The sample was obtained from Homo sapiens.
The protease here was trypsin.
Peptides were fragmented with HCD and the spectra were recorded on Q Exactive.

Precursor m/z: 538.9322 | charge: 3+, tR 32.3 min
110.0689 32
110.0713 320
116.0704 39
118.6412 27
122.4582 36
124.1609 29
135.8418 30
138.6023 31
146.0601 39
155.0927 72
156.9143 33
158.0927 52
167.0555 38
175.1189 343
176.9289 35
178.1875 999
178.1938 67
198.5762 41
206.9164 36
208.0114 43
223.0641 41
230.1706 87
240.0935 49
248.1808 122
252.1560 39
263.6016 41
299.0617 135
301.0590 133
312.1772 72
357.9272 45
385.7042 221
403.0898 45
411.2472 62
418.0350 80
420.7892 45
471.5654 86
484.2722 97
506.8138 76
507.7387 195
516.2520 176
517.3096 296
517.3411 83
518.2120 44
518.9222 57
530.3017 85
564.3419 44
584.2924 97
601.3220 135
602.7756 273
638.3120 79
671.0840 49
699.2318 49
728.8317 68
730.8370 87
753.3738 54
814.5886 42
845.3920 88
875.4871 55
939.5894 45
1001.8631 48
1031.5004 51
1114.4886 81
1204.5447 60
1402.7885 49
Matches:
1) [+229.1629]-DRPGDEDW[+3.9949]VHR (0.90)
Theoretical neutral mass: 1613.7749 Da | Mass error: -0.1 ppm | Explained intensity: 36% | Cleavages seen: 6 of 10 | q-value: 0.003 | Species: Homo sapiens | Neutral mass: 1613.775 Da
Marked peaks: 110.0713 [imm(H)]; 158.0927 [y1-NH3]; 175.1189 [y1]; 230.1706 [intact tag]; 312.1772 [y2]; 385.7042 [b5^2+]; 411.2472 [y3]; 484.2722 [b2-NH3]; 507.7387 [b7^2+]; 584.2924 [y4-NH3]; 601.3220 [y4]; 602.7756 [b8^2+]; 753.3738 [b5-NH3]; 845.3920 [y6]; 1114.4886 [y9]; 1204.5447 [b8]